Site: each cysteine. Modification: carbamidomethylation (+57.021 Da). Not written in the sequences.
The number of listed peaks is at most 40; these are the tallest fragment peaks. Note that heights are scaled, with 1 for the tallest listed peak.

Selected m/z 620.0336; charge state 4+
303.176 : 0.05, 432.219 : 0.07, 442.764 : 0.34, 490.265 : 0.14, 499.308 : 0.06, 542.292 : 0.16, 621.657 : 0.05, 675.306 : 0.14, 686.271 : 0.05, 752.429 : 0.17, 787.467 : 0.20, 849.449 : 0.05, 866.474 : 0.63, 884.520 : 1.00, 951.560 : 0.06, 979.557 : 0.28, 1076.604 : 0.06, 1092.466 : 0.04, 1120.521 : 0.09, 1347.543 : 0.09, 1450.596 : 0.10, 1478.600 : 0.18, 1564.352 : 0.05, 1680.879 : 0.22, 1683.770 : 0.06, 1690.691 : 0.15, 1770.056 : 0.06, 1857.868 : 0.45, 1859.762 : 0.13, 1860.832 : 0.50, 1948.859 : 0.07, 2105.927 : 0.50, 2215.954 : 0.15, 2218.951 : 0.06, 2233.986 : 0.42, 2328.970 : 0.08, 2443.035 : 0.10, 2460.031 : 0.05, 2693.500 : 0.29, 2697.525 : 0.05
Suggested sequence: unknown
Observed mass: 2476.105 Da

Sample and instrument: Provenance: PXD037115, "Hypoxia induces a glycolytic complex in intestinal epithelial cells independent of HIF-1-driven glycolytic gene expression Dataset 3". Taxonomy: Homo sapiens. Sample conditions: strain: Caco-2; material: cells. Proteolysis was carried out with trypsin. Spectra from Q Exactive. Charge deconvolution was applied to those fragments whose charge was readable.